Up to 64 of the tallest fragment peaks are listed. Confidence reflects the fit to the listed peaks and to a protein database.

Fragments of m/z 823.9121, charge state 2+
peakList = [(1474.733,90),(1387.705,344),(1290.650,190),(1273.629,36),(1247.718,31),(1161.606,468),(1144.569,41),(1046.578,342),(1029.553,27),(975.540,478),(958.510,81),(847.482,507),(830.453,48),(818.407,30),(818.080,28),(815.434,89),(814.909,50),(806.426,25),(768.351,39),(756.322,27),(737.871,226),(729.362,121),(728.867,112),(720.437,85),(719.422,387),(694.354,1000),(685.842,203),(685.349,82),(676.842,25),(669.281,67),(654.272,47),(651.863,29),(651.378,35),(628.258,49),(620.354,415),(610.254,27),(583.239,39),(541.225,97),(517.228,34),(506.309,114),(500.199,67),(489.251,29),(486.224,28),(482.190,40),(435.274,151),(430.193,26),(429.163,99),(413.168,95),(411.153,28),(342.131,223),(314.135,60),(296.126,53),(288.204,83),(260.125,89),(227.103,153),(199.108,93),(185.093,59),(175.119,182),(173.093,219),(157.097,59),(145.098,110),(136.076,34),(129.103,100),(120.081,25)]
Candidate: TASPEDAQQVNAFIR (prob. 99%)
Formula: C70H111N21O25
Precursor mass error: +2.2 ppm
Explained intensity: 89%
Source protein: Triosephosphate isomerase (tpiA, A0A1M6C4Q7)
Assignments: y1 (175.119), y2 (288.204), y3 (435.274), y4 (506.309), y5 (620.354), y6 (719.422), y7 (847.482), y8 (975.540), y9 (1046.578), y10 (1161.606), y11 (1290.650), y12 (1387.705), y12 2+ (694.354), y13 (1474.733), y13 2+ (737.871), b2 (173.093), b3 (260.125), b5 (486.224), y7-NH3 (830.453), y8-NH3 (958.510), y9-NH3 (1029.553), y10-NH3 (1144.569), y11-NH3 (1273.629), y12-H2O 2+ (685.349), y12-NH3 2+ (685.842), y13-H2O 2+ (728.867), y13-NH3 2+ (729.362), b6-H2O (583.239), b7-H2O (654.272), a2 (145.098), precursor-H2O 2+ (814.909), internal SP-CO (157.097), internal SP (185.093), internal PE-CO (199.108), internal PE (227.103), internal SPE-H2O (296.126), internal SPE (314.135), internal PED (342.131), internal PEDA (413.168), internal SPED (429.163), internal PEDAQ (541.225), immonium F (120.081)

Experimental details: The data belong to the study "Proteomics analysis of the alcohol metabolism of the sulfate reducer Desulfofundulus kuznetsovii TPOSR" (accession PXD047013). Sample origin: Desulfofundulus sp. TPOSR. Experimental condition: strain: TPOSR (DSM 110707); genome: GCF_011393055.1; material: cells; treatment: lactate (20 mM) as electron donor; time: mid-exponential phase. Digestion of the proteins employed trypsin. Setup: Orbitrap Exploris 480, HCD.